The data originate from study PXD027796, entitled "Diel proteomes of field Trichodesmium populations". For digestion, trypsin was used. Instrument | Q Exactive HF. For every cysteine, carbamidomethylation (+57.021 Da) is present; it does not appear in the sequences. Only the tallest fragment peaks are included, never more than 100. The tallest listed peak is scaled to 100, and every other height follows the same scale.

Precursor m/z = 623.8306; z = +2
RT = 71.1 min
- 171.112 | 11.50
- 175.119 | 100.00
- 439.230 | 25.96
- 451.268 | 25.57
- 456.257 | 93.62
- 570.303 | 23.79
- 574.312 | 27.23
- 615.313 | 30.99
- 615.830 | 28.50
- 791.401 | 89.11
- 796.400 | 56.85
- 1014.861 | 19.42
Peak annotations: 175.119 y1 +R, 451.268 y3 +YI, 791.401 y6 +NPE, 456.257 b4, 570.303 b5 +N, 796.400 b7 +PE, 439.230 b4-NH3, 615.313 parent-NH3^2
Best hit: RALDNPEYIR
Match confidence: very likely
Mass error: +0.1 ppm; Bonds covered: 4 of 9; Measured neutral mass: 1245.647 Da